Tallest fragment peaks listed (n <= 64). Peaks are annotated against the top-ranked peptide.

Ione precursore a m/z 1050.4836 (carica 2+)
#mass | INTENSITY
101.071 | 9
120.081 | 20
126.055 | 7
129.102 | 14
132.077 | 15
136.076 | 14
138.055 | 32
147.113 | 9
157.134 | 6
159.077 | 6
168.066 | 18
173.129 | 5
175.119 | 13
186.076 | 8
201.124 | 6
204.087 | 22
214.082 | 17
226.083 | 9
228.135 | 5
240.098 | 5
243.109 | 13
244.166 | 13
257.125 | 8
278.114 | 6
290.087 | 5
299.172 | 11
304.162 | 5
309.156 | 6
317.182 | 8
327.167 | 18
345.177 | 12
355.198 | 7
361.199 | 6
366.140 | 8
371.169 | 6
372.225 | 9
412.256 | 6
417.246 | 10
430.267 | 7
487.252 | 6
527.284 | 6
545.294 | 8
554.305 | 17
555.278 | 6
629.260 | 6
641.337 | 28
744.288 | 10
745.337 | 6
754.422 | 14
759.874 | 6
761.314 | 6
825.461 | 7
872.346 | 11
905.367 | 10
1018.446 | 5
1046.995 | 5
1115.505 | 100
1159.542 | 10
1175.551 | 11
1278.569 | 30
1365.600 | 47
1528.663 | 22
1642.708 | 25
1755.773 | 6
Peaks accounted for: {"1115.505": "y9", "1365.600": "y11", "1278.569": "y10", "1642.708": "y13", "1528.663": "y12", "327.167": "b4-H2O", "214.082": "b3-H2O", "129.102": "y1-H2O", "136.076": "immonium Y", "244.166": "y2", "345.177": "b4", "744.288": "internal PLC(+57.02)EED", "905.367": "y7", "147.113": "y1", "101.071": "immonium Q", "372.225": "y3", "317.182": "a4", "355.198": "y3-NH3", "278.114": "internal NY", "201.124": "internal SI", "487.252": "y4", "629.260": "internal PLC(+57.02)EE", "555.278": "b6-NH3", "745.337": "y6", "173.129": "internal SI-CO", "1018.446": "y8", "228.135": "internal LN"}
First choice: GSSILNYSYPLC(+57.02)EEDQPK, probability 0.99
Calculated mass: 2098.9517 Da; Error: +0.4 ppm; From protein: Lymphocyte antigen 86 (Ly86, O88188); Location: 91-108; Precursor neutral mass: 2098.953 Da

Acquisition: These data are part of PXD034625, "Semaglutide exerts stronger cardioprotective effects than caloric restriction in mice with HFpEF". The sample was obtained from Mus musculus. Aged female mice were fed a high-fat diet with angiotensin II infusion to model HFpEF, then treated with semaglutide, vehicle or pair feeding, and compared with chow controls. Left ventricle and plasma proteomes were measured. Proteins from plasma digested with trypsin, peptides fractionated offline (Dionex Ultimate 3000), separated by Easy-nLC 1200 and measured on Orbitrap Exploris 480 or Q Exactive HF; DDA library runs, DIA for samples. The sample: material: blood plasma. The protease used was trypsin. Fragmentation was carried out by HCD.